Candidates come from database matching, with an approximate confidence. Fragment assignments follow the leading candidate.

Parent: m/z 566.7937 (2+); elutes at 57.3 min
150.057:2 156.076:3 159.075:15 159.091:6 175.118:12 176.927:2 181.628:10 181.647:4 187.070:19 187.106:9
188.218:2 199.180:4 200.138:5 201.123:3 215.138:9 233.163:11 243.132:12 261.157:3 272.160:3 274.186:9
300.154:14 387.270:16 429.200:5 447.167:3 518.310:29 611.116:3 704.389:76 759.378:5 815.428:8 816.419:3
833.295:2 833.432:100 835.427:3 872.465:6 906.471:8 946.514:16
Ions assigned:
- 833.432: y6
- 704.389: y5
- 518.310: y4
- 187.070: b2
- 387.270: y3
- 946.514: y7
- 159.075: a2
- 300.154: b3
- 175.118: y1
- 243.132: int. IE
- 274.186: y2
- 215.138: int. IE-CO
- 159.091: imm. W
- 429.200: b4
- 447.167: int. EWM
- 272.160: a3
Assignment: DAIEWMIVR
P(correct): 99%
Other contenders: none found
Modifications: none | Molecular formula: C51H81N13O14S | Cleavages seen: 7 of 8 | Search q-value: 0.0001 | Protein: ADP-ribosylation factor-like protein 3 (ARL3, Q02804) | Protein positions: 177-185 | Species: Saccharomyces cerevisiae | Residues whose order the peaks leave open: D1-A2

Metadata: The sample under study is from Saccharomyces cerevisiae. Conditions of this sample: strain: BY4741; material: isolated vacuoles; genotype: vps35 deletion; time: stationary phase. The sample was digested using trypsin. How were the spectra acquired? On Orbitrap Eclipse, using HCD.